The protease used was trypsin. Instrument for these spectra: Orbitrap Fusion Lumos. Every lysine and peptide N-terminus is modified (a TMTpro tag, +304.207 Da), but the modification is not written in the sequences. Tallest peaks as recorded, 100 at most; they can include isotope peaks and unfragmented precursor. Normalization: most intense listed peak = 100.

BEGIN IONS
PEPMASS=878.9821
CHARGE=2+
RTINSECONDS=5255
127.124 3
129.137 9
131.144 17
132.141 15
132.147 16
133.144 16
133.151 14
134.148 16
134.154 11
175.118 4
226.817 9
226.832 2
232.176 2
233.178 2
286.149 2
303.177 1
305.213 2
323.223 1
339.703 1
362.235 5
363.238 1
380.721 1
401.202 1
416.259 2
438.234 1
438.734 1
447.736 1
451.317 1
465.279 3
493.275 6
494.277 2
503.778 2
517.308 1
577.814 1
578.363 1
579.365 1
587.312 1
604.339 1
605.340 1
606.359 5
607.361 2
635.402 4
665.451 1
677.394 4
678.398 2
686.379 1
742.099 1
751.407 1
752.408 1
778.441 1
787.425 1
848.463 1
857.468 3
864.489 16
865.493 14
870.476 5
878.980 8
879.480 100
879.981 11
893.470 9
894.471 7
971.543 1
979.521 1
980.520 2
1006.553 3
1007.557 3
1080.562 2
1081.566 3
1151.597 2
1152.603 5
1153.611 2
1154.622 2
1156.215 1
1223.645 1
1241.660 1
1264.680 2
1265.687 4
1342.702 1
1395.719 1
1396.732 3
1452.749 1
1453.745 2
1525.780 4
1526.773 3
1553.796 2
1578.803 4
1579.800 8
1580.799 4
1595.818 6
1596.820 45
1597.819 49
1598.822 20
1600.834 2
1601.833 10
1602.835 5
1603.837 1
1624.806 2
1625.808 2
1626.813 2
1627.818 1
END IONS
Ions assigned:
175.118 y1
303.177 y2
416.259 y3
517.308 y4
604.339 y5
751.407 y6
864.489 y7
979.521 y8
1080.562 y9
1151.597 y10
1264.680 y11
1395.719 y12
362.235 b1
493.275 b2
606.359 b3
677.394 b4
778.441 b5
893.470 b6
1006.553 b7
286.149 y2-17
587.312 y5-17
465.279 a2
578.363 a3
878.980 precursor^2
401.202 internal LATD
305.213 tag ion
127.124 reporter
129.137 reporter
131.144 reporter
132.141 reporter
132.147 reporter
133.144 reporter
133.151 reporter
134.148 reporter
134.154 reporter
363.238 b1 isotope
494.277 b2 isotope
605.340 y5 isotope
607.361 b3 isotope
678.398 b4 isotope
752.408 y6 isotope
865.493 y7 isotope
894.471 b6 isotope
980.520 y8 isotope
1007.557 b7 isotope
Peptide: GMLATDLFSTLQR - 0.99
Modified residues: only the fixed ones; Molecular formula: C71[13C]7H130N18[15N]2O23S; Monoisotopic mass: 1755.9514 Da; Precursor mass error: -1.0 ppm; Order not fixed by the main ion series: none